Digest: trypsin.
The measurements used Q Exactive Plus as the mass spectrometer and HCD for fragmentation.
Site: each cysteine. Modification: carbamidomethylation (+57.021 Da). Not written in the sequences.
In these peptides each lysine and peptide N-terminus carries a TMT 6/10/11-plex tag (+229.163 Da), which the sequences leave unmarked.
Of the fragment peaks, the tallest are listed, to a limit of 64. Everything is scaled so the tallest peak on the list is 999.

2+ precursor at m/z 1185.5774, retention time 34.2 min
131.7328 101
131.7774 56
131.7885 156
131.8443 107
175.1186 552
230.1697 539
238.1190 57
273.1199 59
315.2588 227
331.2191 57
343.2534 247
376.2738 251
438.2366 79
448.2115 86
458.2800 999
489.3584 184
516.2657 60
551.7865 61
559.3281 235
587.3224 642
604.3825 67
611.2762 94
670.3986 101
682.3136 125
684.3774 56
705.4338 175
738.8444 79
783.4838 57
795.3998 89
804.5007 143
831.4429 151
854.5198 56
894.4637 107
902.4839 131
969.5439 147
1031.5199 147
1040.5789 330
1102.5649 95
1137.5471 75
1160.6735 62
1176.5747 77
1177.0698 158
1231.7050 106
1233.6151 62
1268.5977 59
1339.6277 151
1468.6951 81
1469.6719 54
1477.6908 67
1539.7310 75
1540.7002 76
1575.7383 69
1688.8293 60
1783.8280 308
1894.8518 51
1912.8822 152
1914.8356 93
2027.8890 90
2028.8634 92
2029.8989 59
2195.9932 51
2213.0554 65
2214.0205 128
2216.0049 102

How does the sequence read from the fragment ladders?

At charge 2+, a precursor m/z of 1185.5774 gives a neutral mass of 2369.140 Da.

y series, read from the C-terminus, beginning at water plus a proton (19.018):
y1 175.1186: +156.1008 = R
y ion 448.2115: +273.0929 = a gap that fits S + W (order open)
y ion 611.2762: +163.0647 = Y
y ion 682.3136: +71.0374 = A
y ion 795.3998: +113.0862 = L/I
y ion 894.4637: +99.0639 = V
y ion 1137.5471: +243.0834 = a gap that fits D + Q, or E + N, or G + W (order open)
y ion 1268.5977: +131.0506 = M
y ion 1339.6277: +71.0300 = A
y ion 1783.8280: +444.2003 = an unresolved gap
y ion 1912.8822: +129.0542 = E
Beyond the last y ion, up to the whole peptide (MH+): 457.27 = a gap that fits D + L/I, or E + V, or M + P, or N + N, after taking off the terminal +229.16 (order open)

From a start of one proton (1.007), the b ions read from the N-terminal end:
b1 343.2534: +342.2461 = L/I with the terminal +229.16
b2 458.2800: +115.0266 = D
b3 587.3224: +129.0424 = E
b4 684.3774: +97.0550 = P
b5 831.4429: +147.0655 = F
b6 902.4839: +71.0410 = A
b7 1031.5199: +129.0360 = E
b8 1102.5649: +71.0450 = A
b9 1233.6151: +131.0502 = M

Reading, N- to C-terminus: LDEPFAEAM<gap 243.0834>VLAY<gap 273.0929>R (unresolved stretches are given as masses). L is written for L/I.

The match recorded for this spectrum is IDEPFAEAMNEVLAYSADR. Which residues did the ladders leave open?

Gap 243.0834 -> NE (243.086)
Gap 273.0929 -> SAD (273.096)
Peptide mass: 2369.141 Da (calculated).

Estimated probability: 99%
Peak annotations: y1 (175.12), whole tag (230.17), y2-NH3 (273.12), a1 (315.26), b1 (343.25), y4 (448.21), b2 (458.28), a3 (559.33), b3 (587.32), y5 (611.28), y6 (682.31), b4 (684.38), y7 (795.40), b5 (831.44), y8 (894.46), b6 (902.48), b7 (1031.52), b8 (1102.56), y10 (1137.55), precursor-H2O^2 (1176.57), precursor-NH3^2 (1177.07), b9 (1233.62), y11 (1268.60), y12 (1339.63), y13 (1468.70), y14 (1539.73), b12 (1575.74), b13 (1688.83), y16 (1783.83), y17-H2O (1894.85), y17 (1912.88), y18 (2027.89), b18 (2195.99)